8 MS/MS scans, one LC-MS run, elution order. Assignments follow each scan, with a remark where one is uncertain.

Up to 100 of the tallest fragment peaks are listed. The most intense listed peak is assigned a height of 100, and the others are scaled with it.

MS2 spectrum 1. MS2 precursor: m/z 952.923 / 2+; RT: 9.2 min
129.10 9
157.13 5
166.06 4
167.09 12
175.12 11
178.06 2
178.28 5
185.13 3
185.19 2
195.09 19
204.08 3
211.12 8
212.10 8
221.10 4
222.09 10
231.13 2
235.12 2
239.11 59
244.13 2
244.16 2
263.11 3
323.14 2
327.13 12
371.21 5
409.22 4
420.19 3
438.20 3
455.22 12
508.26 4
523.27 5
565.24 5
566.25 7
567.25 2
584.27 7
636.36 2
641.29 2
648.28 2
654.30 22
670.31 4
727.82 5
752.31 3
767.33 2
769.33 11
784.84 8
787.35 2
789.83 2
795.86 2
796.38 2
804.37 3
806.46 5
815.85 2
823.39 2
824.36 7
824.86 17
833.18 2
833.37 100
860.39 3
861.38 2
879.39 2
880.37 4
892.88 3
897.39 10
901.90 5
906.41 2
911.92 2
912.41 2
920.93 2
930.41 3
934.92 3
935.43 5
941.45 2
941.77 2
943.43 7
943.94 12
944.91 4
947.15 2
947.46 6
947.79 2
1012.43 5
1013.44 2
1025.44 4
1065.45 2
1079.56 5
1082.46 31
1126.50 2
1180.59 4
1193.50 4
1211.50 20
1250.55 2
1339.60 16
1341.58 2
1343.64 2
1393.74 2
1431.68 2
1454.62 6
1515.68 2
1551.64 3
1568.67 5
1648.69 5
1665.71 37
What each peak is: 175.12 is y(1), 409.22 is y(3), 523.27 is y(4), 654.30 is y(5), 769.33 is y(6), 897.39 is y(7), 1025.44 is y(8), 1082.46 is y(9), 1211.50 is y(10), 1339.60 is y(11), 670.31 is y(11) 2+, 1454.62 is y(12), 727.82 is y(12) 2+, 1568.67 is y(13), 784.84 is y(13) 2+, 1665.71 is y(14), 833.37 is y(14) 2+, 901.90 is y(15) 2+, 239.11 is b(2), 565.24 is b(5), 879.39 is b(8), 1250.55 is b(11), 752.31 is y(6)-NH3, 880.37 is y(7)-NH3, 1065.45 is y(9)-NH3, 1193.50 is y(10)-H2O, 1551.64 is y(13)-NH3, 1648.69 is y(14)-NH3, 824.36 is y(14)-H2O 2+, 824.86 is y(14)-NH3 2+, 892.88 is y(15)-H2O 2+, 221.10 is b(2)-H2O, 804.37 is b(7)-H2O, 861.38 is b(8)-H2O, 211.12 is a(2), 943.43 is precursor-H2O 2+, 212.10 is int. PN, 235.12 is int. HP, 244.13 is int. DK, 327.13 is int. PND, 455.22 is int. PNDK, 584.27 is int. PNDKE, 641.29 is int. PNDKEG
Likeliest peptide: THPNDKEGQQDMNSFR at M+1
P(correct): 99%
Lower-ranked matches: none close
Share of listed intensity explained: 70%
Backbone bonds with an ion: 14 of 15
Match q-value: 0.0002
Protein's organism: Mus musculus

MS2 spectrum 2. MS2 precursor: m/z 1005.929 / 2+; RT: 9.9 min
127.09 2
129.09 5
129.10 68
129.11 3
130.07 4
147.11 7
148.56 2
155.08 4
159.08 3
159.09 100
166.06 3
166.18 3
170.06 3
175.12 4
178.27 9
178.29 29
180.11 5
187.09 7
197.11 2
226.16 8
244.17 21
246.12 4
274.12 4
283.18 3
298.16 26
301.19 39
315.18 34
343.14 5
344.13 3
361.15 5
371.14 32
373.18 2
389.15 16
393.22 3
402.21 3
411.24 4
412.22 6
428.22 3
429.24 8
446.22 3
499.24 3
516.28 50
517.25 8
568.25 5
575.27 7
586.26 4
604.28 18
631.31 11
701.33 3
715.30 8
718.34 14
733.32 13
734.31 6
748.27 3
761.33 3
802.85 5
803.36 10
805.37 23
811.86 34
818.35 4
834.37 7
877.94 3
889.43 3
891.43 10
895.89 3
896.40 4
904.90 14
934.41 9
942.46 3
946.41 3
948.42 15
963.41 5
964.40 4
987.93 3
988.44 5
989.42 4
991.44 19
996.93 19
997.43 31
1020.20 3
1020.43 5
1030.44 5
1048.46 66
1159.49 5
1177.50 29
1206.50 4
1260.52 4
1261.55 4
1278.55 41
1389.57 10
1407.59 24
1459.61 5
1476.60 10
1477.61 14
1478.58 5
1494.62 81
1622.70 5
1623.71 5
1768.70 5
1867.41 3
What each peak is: 147.11 is y(1), 244.17 is y(2), 301.19 is y(3), 429.24 is y(4), 516.28 is y(5), 631.31 is y(6), 718.34 is y(7), 805.37 is y(8), 934.41 is y(9), 991.44 is y(10), 1048.46 is y(11), 1177.50 is y(12), 1278.55 is y(13), 1407.59 is y(14), 1494.62 is y(15), 811.86 is y(16) 2+, 904.90 is y(17) 2+, 948.42 is y(18) 2+, 389.15 is b(3), 517.25 is b(4), 604.28 is b(5), 733.32 is b(6), 834.37 is b(7), 963.41 is b(8), 1020.43 is b(9), 1206.50 is b(11), 129.10 is y(1)-H2O, 226.16 is y(2)-H2O, 283.18 is y(3)-H2O, 411.24 is y(4)-H2O, 412.22 is y(4)-NH3, 1030.44 is y(11)-H2O, 1159.49 is y(12)-H2O, 1389.57 is y(14)-H2O, 1477.61 is y(15)-NH3, 803.36 is y(16)-NH3 2+, 895.89 is y(17)-H2O 2+, 896.40 is y(17)-NH3 2+, 371.14 is b(3)-H2O, 586.26 is b(5)-H2O, 715.30 is b(6)-H2O, 361.15 is a(3), 996.93 is precursor-H2O 2+, 127.09 is int. GP-CO, 155.08 is int. GP, 246.12 is int. SW-CO, 274.12 is int. SW, 315.18 is int. WK, 402.21 is int. SWK, 159.09 is imm(W), 997.43 is precursor-H2O 2+ isotope
Likeliest peptide: N[+0.9840]SWKSETEGGESSDSQGPK
P(correct): 99%
Lower-ranked matches: none close
Share of listed intensity explained: 79%
Backbone bonds with an ion: 18 of 18
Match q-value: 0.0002
Protein's organism: Mus musculus

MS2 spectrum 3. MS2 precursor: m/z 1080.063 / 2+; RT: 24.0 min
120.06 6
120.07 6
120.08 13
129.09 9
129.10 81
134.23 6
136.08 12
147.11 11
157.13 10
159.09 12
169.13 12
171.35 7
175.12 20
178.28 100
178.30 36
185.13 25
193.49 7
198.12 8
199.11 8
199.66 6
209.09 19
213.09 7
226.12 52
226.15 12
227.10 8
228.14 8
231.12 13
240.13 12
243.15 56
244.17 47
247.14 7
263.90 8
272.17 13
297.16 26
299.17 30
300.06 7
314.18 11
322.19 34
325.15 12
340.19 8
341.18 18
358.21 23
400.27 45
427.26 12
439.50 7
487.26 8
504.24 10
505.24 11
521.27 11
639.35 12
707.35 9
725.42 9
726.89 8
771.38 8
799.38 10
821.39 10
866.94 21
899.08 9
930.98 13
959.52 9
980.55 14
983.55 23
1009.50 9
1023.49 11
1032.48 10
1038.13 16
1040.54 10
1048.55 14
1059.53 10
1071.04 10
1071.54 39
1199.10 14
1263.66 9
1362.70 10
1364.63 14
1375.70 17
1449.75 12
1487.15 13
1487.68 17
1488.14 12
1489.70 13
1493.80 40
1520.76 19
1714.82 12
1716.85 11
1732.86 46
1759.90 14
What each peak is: 147.11 is y(1), 244.17 is y(2), 358.21 is y(3), 521.27 is y(4), 707.35 is y(5), 821.39 is y(6), 1449.75 is y(12), 1520.76 is y(13), 1732.86 is y(15), 866.94 is y(15) 2+, 930.98 is y(16) 2+, 185.13 is b(2), 299.17 is b(3), 427.26 is b(4), 639.35 is b(6), 726.89 is b(14) 2+, 129.10 is y(1)-H2O, 226.15 is y(2)-H2O, 341.18 is y(3)-NH3, 504.24 is y(4)-NH3, 1714.82 is y(15)-H2O, 157.13 is a(2), 1071.04 is precursor-H2O 2+, 1071.54 is precursor-NH3 2+, 314.18 is int. ANK, 136.08 is imm(Y), 159.09 is imm(W)
Likeliest peptide: IANKPN[+0.9840]ADTSVLLNWYNPK
P(correct): 95%
Lower-ranked matches: none close
Share of listed intensity explained: 36%
Backbone bonds with an ion: 11 of 18
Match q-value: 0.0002
Protein's organism: Mus musculus

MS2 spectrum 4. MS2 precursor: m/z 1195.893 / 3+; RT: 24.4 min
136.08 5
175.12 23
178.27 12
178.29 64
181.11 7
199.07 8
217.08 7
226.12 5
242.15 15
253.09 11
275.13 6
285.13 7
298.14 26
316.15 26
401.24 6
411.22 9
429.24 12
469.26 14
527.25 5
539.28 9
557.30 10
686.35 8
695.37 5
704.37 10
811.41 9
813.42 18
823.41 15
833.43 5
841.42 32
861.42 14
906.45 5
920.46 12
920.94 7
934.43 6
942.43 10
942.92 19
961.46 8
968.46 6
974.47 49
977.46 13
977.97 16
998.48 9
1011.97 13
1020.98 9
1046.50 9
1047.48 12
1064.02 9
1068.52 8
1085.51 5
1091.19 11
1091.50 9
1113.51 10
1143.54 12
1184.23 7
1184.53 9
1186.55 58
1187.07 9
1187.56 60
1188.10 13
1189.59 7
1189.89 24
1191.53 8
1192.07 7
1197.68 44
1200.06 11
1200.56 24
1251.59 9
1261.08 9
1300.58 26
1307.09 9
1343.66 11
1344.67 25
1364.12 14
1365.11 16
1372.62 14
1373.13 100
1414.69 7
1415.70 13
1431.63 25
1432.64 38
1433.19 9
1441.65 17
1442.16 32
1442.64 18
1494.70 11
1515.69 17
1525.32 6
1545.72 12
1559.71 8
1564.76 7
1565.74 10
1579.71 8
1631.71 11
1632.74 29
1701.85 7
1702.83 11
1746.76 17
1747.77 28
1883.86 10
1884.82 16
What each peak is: 175.12 is y(1), 469.26 is y(3), 811.41 is y(6), 974.47 is y(7), 1186.55 is y(9), 1432.64 is y(11), 1545.72 is y(12), 1632.74 is y(13), 1747.77 is y(14), 1884.82 is y(15), 942.92 is y(15) 2+, 1373.13 is y(23) 2+, 1441.65 is y(24) 2+, 217.08 is b(2), 316.15 is b(3), 429.24 is b(4), 557.30 is b(5), 704.37 is b(6), 841.42 is b(7), 1251.59 is b(11), 1564.76 is b(14), 1701.85 is b(15), 977.46 is b(17) 2+, 1020.98 is b(18) 2+, 1200.56 is b(21) 2+, 1494.70 is b(26) 2+, 1364.12 is y(23)-H2O 2+, 199.07 is b(2)-H2O, 298.14 is b(3)-H2O, 411.22 is b(4)-H2O, 539.28 is b(5)-H2O, 686.35 is b(6)-H2O, 823.41 is b(7)-H2O, 920.46 is b(8)-H2O, 968.46 is b(17)-H2O 2+, 1011.97 is b(18)-H2O 2+, 1068.52 is b(19)-H2O 2+, 1191.53 is b(21)-H2O 2+, 401.24 is a(4), 813.42 is a(7), 1189.89 is precursor-H2O 3+, 226.12 is int. PQ, 242.15 is int. LQ, 253.09 is int. HD, 275.13 is int. HH, 285.13 is int. FH, 136.08 is imm(Y), 977.97 is b(17) 2+ isotope, 1187.56 is y(9) isotope, 1442.16 is y(24) 2+ isotope
Likeliest peptide: ESVLQFHPQANIEAHHDSIMN[+0.9840]PDYNVEFFR
P(correct): 35%
Lower-ranked matches: none of these, probability 65%

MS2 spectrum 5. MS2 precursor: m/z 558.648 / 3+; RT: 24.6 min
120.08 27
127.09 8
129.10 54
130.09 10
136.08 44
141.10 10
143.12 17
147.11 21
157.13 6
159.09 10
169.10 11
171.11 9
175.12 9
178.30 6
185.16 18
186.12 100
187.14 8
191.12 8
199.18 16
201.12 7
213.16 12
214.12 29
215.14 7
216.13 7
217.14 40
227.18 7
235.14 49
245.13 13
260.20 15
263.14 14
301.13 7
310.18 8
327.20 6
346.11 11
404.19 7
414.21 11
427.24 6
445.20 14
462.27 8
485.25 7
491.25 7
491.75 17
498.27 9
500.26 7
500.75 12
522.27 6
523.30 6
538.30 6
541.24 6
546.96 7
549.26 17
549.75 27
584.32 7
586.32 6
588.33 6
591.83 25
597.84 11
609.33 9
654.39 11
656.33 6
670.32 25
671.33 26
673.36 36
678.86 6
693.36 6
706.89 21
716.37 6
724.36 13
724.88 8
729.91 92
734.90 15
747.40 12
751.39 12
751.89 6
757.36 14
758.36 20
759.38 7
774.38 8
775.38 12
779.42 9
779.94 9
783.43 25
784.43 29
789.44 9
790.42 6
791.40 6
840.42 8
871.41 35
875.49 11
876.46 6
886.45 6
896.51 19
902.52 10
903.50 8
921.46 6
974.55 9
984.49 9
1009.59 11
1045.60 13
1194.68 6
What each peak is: 147.11 is y(1), 260.20 is y(2), 462.27 is y(4), 747.40 is y(7), 875.49 is y(8), 974.55 is y(9), 1045.60 is y(10), 523.30 is y(10) 2+, 591.83 is y(11) 2+, 673.36 is y(12) 2+, 729.91 is y(13) 2+, 214.12 is b(2), 327.20 is b(3), 129.10 is y(1)-H2O, 130.09 is y(1)-NH3, 310.18 is b(3)-NH3, 609.33 is b(5)-H2O, 779.42 is b(7)-H2O, 186.12 is a(2), 414.21 is int. IYH, 136.08 is imm(Y)
Likeliest peptide: NVIYHAVKDAVAMLK at M+2
P(correct): 99%
Lower-ranked matches: none close
Share of listed intensity explained: 36%
Backbone bonds with an ion: 10 of 14
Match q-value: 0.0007
Protein's organism: Mus musculus

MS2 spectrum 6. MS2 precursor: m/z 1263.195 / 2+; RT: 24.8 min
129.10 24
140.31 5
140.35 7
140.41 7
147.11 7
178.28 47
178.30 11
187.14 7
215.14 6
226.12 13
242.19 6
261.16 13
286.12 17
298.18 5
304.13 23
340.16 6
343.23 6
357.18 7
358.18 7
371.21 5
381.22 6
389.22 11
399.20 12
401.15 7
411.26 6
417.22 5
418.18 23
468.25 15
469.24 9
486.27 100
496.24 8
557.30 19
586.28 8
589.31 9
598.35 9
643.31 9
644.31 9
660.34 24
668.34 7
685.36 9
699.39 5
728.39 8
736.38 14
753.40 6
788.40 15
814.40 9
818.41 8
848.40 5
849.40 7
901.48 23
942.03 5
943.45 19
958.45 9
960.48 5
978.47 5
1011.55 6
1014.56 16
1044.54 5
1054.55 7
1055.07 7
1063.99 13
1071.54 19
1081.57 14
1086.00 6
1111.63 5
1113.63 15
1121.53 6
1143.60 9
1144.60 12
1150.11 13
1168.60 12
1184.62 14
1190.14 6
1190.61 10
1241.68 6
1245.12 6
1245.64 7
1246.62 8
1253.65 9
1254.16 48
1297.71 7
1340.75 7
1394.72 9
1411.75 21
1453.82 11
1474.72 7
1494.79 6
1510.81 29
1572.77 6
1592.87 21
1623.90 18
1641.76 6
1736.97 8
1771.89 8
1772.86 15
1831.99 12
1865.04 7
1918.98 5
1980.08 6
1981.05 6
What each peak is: 147.11 is y(1), 261.16 is y(2), 389.22 is y(3), 486.27 is y(4), 557.30 is y(5), 685.36 is y(6), 814.40 is y(7), 943.45 is y(8), 1071.54 is y(9), 1184.62 is y(10), 1297.71 is y(11), 1411.75 is y(12), 1510.81 is y(13), 1623.90 is y(14), 1736.97 is y(15), 1865.04 is y(16), 1980.08 is y(17), 304.13 is b(3), 417.22 is b(4), 660.34 is b(6), 788.40 is b(7), 901.48 is b(8), 1014.56 is b(9), 1113.63 is b(10), 1340.75 is b(12), 129.10 is y(1)-H2O, 469.24 is y(4)-NH3, 668.34 is y(6)-NH3, 1394.72 is y(12)-NH3, 286.12 is b(3)-H2O, 399.20 is b(4)-H2O, 643.31 is b(6)-NH3, 1011.55 is b(18)-NH3 2+, 1254.16 is precursor-NH3 2+, 187.14 is int. TL-CO, 215.14 is int. TL, 226.12 is int. PQ, 242.19 is int. LK, 340.16 is int. PQN, 343.23 is int. TLK, 357.18 is int. DQL, 644.31 is b(6)-NH3 isotope
Likeliest peptide: MATLKDQLIVNLLKEEQAPQNK at M+1
P(correct): 99%
Lower-ranked matches: none close
Share of listed intensity explained: 55%
Backbone bonds with an ion: 19 of 21
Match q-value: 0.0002
Protein's organism: Mus musculus

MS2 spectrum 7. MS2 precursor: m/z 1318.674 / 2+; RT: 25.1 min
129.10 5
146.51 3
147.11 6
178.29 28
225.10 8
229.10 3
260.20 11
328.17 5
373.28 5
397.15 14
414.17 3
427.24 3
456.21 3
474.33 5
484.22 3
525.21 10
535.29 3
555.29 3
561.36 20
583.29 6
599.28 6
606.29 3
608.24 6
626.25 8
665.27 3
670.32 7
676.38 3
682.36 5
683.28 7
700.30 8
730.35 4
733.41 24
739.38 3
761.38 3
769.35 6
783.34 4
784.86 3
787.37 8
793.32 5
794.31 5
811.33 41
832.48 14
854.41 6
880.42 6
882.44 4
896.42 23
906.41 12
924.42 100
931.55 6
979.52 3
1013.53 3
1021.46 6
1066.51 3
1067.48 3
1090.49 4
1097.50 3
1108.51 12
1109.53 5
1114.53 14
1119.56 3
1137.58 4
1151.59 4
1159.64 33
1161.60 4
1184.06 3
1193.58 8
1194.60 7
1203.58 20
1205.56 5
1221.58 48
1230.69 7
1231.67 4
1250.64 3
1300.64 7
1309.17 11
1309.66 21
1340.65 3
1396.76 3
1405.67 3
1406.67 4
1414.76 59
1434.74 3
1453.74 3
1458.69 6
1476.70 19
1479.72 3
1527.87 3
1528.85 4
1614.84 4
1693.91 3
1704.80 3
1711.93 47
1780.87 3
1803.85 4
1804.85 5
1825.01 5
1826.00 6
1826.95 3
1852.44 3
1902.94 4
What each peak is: 147.11 is y(1), 260.20 is y(2), 373.28 is y(3), 474.33 is y(4), 561.36 is y(5), 676.38 is y(6), 733.41 is y(7), 832.48 is y(8), 931.55 is y(9), 1159.64 is y(11), 1230.69 is y(12), 1414.76 is y(14), 1711.93 is y(17), 1825.01 is y(18), 225.10 is b(2), 397.15 is b(4), 525.21 is b(5), 626.25 is b(6), 683.28 is b(7), 811.33 is b(8), 924.42 is b(9), 1021.46 is b(10), 1108.51 is b(11), 1221.58 is b(12), 1405.67 is b(14), 1476.70 is b(15), 1704.80 is b(17), 1803.85 is b(18), 1902.94 is b(19), 129.10 is y(1)-H2O, 1396.76 is y(14)-H2O, 1693.91 is y(17)-H2O, 608.24 is b(6)-H2O, 665.27 is b(7)-H2O, 793.32 is b(8)-H2O, 794.31 is b(8)-NH3, 906.41 is b(9)-H2O, 1090.49 is b(11)-H2O, 1203.58 is b(12)-H2O, 1300.64 is b(13)-H2O, 1458.69 is b(15)-H2O, 783.34 is a(8), 896.42 is a(9), 1193.58 is a(12), 1309.17 is precursor-H2O 2+, 1309.66 is precursor-NH3 2+, 229.10 is int. PM, 328.17 is int. PMV, 427.24 is int. PMVV, 484.22 is int. PSAPM, 583.29 is int. PSAPMV, 599.28 is int. PMVVGD, 1406.67 is b(14) isotope, 1804.85 is b(18) isotope, 1826.00 is y(18) isotope
Likeliest peptide: HSGN[+0.9840]QTGQLPSLPSAPMVVGDSTILK at M+1
P(correct): 90%
Lower-ranked matches: none close
Share of listed intensity explained: 77%
Backbone bonds with an ion: 21 of 25
Protein's organism: Mus musculus

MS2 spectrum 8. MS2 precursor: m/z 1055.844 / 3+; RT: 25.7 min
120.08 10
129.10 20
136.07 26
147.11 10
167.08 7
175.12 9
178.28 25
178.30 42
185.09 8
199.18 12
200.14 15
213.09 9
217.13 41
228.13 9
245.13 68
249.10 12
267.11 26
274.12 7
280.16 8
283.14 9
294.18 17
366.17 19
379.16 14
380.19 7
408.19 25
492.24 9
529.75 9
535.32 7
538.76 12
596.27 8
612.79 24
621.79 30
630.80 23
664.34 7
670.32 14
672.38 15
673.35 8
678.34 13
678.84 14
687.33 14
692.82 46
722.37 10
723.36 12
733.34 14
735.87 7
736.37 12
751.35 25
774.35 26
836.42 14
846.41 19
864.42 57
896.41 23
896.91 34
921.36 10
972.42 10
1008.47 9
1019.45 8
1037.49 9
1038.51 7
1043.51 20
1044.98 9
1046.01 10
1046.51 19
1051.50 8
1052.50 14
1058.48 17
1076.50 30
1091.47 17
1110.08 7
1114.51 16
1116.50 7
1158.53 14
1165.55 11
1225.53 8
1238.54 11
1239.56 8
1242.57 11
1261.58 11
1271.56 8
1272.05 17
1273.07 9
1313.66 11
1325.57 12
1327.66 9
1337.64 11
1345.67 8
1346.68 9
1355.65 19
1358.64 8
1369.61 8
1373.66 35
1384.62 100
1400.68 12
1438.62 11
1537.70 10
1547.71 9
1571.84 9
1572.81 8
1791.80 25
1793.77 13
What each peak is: 147.11 is y(1), 294.18 is y(2), 535.32 is y(5), 672.38 is y(6), 1043.51 is y(9), 1158.53 is y(10), 1384.62 is y(12), 692.82 is y(12) 2+, 1547.71 is y(13), 774.35 is y(13) 2+, 1791.80 is y(15), 896.41 is y(15) 2+, 1044.98 is y(18) 2+, 267.11 is b(2), 366.17 is b(3), 751.35 is b(6), 864.42 is b(7), 1076.50 is b(9), 538.76 is b(9) 2+, 630.80 is b(11) 2+, 1373.66 is b(12), 687.33 is b(12) 2+, 735.87 is b(13) 2+, 129.10 is y(1)-H2O, 249.10 is b(2)-H2O, 596.27 is b(5)-H2O, 733.34 is b(6)-H2O, 846.41 is b(7)-H2O, 1058.48 is b(9)-H2O, 529.75 is b(9)-H2O 2+, 1242.57 is b(11)-H2O, 621.79 is b(11)-H2O 2+, 1355.65 is b(12)-H2O, 678.34 is b(12)-H2O 2+, 1052.50 is b(18)-H2O 2+, 1238.54 is b(21)-NH3 2+, 167.08 is int. PS-H2O, 185.09 is int. PS, 213.09 is int. PD, 217.13 is int. PF-CO, 245.13 is int. PF, 408.19 is int. PFY, 120.08 is imm(F), 136.07 is imm(Y), 678.84 is b(12)-H2O 2+ isotope, 736.37 is b(13) 2+ isotope, 896.91 is y(15) 2+ isotope
Likeliest peptide: EHVTFHLPDPSIPFYPEDNQEHAGIFK at M+1
P(correct): 99%
Lower-ranked matches: none close
Share of listed intensity explained: 63%
Backbone bonds with an ion: 16 of 26
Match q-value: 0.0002
Protein's organism: Mus musculus

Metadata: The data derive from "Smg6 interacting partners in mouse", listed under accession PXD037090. Sample organism: Mus musculus. Recorded for this sample: material: chromatoid body from testis; genotype: control (Smg6 floxed, Ngn3-Cre negative); extract: DDX4 immunoprecipitation (chromatoid body isolation). Digestion of the proteins employed trypsin. How were the spectra acquired? On LTQ Orbitrap Elite, using HCD.